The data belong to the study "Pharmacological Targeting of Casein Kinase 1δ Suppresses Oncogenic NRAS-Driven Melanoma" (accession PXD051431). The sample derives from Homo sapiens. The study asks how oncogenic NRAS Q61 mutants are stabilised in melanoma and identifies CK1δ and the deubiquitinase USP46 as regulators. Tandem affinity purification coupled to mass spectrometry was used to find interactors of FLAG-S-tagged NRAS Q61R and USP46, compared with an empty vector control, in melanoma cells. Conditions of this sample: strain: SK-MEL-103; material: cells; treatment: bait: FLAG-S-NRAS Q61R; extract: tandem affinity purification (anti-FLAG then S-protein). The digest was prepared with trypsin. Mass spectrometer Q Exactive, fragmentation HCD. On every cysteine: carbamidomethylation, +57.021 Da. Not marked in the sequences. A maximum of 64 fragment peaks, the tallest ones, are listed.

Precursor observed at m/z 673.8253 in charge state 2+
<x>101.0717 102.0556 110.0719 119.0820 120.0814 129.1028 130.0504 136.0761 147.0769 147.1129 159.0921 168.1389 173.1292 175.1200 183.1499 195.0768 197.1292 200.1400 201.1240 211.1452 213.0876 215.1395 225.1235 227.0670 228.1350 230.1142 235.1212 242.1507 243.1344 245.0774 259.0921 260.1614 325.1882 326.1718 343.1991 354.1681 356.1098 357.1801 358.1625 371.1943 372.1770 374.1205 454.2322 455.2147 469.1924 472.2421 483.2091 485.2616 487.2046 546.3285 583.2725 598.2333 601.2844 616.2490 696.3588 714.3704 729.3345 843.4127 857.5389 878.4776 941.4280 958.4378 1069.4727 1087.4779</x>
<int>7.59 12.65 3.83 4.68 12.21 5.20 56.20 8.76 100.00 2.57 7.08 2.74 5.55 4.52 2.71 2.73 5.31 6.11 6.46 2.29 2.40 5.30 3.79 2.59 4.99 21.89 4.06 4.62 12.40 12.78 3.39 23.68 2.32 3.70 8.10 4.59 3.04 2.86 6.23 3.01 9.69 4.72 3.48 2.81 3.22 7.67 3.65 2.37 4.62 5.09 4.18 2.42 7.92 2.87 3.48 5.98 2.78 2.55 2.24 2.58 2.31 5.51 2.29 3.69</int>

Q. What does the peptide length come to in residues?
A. Residues: 11.

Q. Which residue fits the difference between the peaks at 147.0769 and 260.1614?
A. Gap: 113.0845 | Match: leucine or isoleucine (L/I) | Residue mass: 113.0841

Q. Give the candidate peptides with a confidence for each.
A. TQLEELEDELQ
Certainty: 99%
Other contenders: none in contention

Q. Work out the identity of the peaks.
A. y1 at 147.08 | y1-NH3 at 130.05 | y2 at 260.16 | b2 at 230.11 | int(ED) at 245.08 | immonium E at 102.06 | y2-NH3 at 243.13 | y3-NH3 at 372.18 | b3 at 343.20 | b5 at 601.28 | b4 at 472.24 | immonium Q at 101.07 | int(LED) at 358.16 | b6 at 714.37 | b8 at 958.44 | int(EDE) at 374.12 | y4-NH3 at 487.20 | y2-H2O at 242.15 | b5-H2O at 583.27 | b3-NH3 at 326.17 | b9 at 1087.48 | b4-H2O at 454.23 | b6-H2O at 696.36 | int(EE) at 259.09 | int(EDE-H2O) at 356.11 | y3-H2O at 371.19 | y5-NH3 at 616.25 | b4-NH3 at 455.21 | y6-NH3 at 729.33 | int(ED-H2O) at 227.07 | b7 at 843.41 | b2-NH3 at 213.09 | int(LEEL) at 485.26 | b3-H2O at 325.19 | b9-H2O at 1069.47

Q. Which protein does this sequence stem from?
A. Myosin-10 (MYH10, P35580), residues 1546 to 1556; number of other genes with the same peptide: 2.

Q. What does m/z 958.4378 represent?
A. The identity of the m/z 958.4378 peak is b8: the first 8 residues (TQLEELED), charge 1+.

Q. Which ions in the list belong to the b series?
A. b2, b3, b4, b5, b6, b7, b8 and b9.